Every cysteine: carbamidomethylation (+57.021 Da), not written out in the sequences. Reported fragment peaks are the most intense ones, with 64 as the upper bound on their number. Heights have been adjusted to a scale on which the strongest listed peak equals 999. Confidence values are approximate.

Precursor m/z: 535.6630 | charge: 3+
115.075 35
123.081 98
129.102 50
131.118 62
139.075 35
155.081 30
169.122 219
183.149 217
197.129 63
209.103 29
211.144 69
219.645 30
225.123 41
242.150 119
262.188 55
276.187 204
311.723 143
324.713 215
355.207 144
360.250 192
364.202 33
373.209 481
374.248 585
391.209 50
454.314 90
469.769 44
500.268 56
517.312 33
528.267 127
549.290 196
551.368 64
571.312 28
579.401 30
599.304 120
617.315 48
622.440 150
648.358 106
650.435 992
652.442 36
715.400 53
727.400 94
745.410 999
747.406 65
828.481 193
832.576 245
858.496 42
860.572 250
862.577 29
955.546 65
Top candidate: ALRLPVPIPVGHHAK, probability 99%
Monoisotopic mass: 1603.9675 Da
Error: -0.2 ppm
Matched intensity: 73%
Bond coverage: 8 of 14
Order taken from the database: A1-L4, G11-H12, H13-K15
Peak assignments:
115.075 35 unassigned
123.081 98 unassigned
129.102 50 y1-H2O
131.118 62 unassigned
139.075 35 unassigned
155.081 30 unassigned
169.122 219 unassigned
183.149 217 internal-LP-CO
197.129 63 internal-PV
209.103 29 internal-HA
211.144 69 internal-LP
219.645 30 unassigned
225.123 41 unassigned
242.150 119 unassigned
262.188 55 unassigned
276.187 204 b5++
311.723 143 unassigned
324.713 215 unassigned
355.207 144 y3
360.250 192 unassigned
364.202 33 unassigned
373.209 481 y7++
374.248 585 b7++
391.209 50 internal-PVGH
454.314 90 b4
469.769 44 y9-NH3++
500.268 56 unassigned
517.312 33 unassigned
528.267 127 internal-PVGHH
549.290 196 y5
551.368 64 b5
571.312 28 unassigned
579.401 30 unassigned
599.304 120 internal-PVGHHA
617.315 48 unassigned
622.440 150 a6
648.358 106 y6
650.435 992 b6
652.442 36 unassigned
715.400 53 unassigned
727.400 94 unassigned
745.410 999 y7
747.406 65 unassigned
828.481 193 unassigned
832.576 245 a8
858.496 42 y8
860.572 250 b8
862.577 29 unassigned
955.546 65 y9

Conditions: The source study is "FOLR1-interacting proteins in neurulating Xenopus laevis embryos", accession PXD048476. The sample material stems from Xenopus laevis. The enzyme used for digestion was trypsin. Instrument | Q Exactive.